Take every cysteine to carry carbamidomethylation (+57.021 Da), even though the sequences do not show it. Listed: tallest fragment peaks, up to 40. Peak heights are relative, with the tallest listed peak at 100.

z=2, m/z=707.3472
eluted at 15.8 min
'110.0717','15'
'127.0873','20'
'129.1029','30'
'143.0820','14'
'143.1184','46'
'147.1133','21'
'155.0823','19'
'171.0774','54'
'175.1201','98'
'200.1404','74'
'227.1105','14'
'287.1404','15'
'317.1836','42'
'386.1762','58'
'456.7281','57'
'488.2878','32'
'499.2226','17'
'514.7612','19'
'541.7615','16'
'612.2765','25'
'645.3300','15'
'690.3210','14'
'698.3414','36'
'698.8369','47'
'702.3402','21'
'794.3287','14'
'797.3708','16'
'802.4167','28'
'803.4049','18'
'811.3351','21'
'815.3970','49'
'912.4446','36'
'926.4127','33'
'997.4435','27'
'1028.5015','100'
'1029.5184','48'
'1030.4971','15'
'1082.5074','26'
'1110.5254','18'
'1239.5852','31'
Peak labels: {"y1": 175.1201, "y2-NH3": 287.1404, "b3": 386.1762, "y4": 488.2878, "b9^2": 499.2226, "y9^2": 514.7612, "b5": 612.2765, "precursor-H2O^2": 698.3414, "precursor-NH3^2": 698.8369, "b7": 797.3708, "y7": 802.4167, "b8": 926.4127, "b9": 997.4435, "y9": 1028.5015, "b10": 1110.5254, "b11": 1239.5852}
Proposed sequence: (fo)-NSRPEANEALER
Conf.: uncertain, 50%
Next best: NS(fo)RPEANEALER (outside chance, 20%)
Measured neutral mass: 1412.680 Da

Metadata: This sample is of Homo sapiens origin. The protease here was trypsin. For these measurements the instrument was Q Exactive HF and fragmentation was done by HCD.